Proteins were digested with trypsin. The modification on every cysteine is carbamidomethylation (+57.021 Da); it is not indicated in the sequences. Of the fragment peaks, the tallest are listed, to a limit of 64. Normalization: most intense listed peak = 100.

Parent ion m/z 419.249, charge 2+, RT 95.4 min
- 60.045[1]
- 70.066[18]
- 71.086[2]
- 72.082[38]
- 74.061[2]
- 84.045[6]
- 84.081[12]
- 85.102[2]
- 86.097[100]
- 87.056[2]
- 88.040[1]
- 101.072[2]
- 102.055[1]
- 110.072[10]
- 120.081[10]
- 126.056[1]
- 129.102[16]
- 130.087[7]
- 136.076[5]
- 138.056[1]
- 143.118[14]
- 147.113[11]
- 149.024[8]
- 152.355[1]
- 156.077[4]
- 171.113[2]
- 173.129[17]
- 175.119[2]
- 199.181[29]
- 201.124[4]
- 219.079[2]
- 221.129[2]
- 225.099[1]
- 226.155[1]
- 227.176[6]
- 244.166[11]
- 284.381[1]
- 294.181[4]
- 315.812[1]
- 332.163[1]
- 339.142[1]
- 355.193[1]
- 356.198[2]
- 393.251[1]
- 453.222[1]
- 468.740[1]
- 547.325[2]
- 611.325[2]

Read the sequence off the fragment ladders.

Charge 2+ and m/z 419.249 put the neutral mass of the precursor at 836.483 Da.

Beginning at water plus a proton (19.018), read the y ions from the C-terminus:
y1 147.113: +128.095 = K
y2 294.181: +147.068 = F
y3 393.251: +99.070 = V
y5 611.325: +218.074 = possibly A + M(+15.99), or M + S
MH+ exceeds the last y ion by 226.17, corresponding to possibly L/I + L/I

These singly charged ions give only part of the sequence: {226.17}{218.074}VFK.

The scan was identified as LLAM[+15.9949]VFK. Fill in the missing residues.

226.17: LL, 226.168 by calculation
218.074: AM[+15.9949], 218.073 by calculation
The peptide's calculated mass is 836.483 Da.

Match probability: 0.95
Explained peaks: 86.097: imm(L/I); 72.082: imm(V); 199.181: a2; 129.102: y1-H2O; 84.081: imm(K-NH3); 147.113: y1; 120.081: imm(F); 130.087: y1-NH3; 227.176: b2; 294.181: y2; 611.325: y5; 219.079: internal AM[+15.9949]; 547.325: y5-CH4SO; 393.251: y3; 332.163: internal LAM[+15.9949]